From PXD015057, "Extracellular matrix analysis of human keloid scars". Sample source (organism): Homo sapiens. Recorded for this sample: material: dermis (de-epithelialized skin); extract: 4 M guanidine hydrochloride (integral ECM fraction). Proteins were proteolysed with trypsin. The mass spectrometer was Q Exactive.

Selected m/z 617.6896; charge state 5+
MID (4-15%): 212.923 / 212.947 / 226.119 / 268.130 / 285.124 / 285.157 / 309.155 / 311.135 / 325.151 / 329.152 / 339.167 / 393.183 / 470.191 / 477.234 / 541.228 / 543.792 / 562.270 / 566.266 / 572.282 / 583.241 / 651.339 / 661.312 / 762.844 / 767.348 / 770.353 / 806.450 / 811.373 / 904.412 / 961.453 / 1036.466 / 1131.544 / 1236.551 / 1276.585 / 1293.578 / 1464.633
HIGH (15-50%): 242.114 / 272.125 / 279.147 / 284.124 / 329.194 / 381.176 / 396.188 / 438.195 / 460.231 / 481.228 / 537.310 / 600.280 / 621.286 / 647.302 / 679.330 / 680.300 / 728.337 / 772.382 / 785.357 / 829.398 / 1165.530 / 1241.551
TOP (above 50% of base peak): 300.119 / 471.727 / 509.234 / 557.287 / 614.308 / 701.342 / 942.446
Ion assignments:
329.194 y3
460.231 y4
557.287 y5
279.147 y5^2
614.308 y6
701.342 y7
772.382 y8
829.398 y9
942.446 y10
471.727 y10^2
1241.551 y13
621.286 y13^2
762.844 y16^2
811.373 y17^2
679.330 b8
1131.544 b13
226.119 int PQ
242.114 int P[+15.9949]GA
268.130 int P[+15.9949]GP
284.124 int PGE
300.119 int GEP[+15.9949]
309.155 int GPPG
325.151 int GPP[+15.9949]G
339.167 int PP[+15.9949]GA
381.176 int P[+15.9949]GPP[+15.9949]
396.188 int P[+15.9949]GPQ
470.191 int P[+15.9949]GEP[+15.9949]G
509.234 int P[+15.9949]GPP[+15.9949]GA
541.228 int P[+15.9949]GEP[+15.9949]GA
600.280 int P[+15.9949]GPQGF
Putative peptide: GLP[+15.9949]GPP[+15.9949]GAP[+15.9949]GPQGFQGPPGEP[+15.9949]GEP[+15.9949]GASGPMGPR 0.35
Observed mass: 3083.412 Da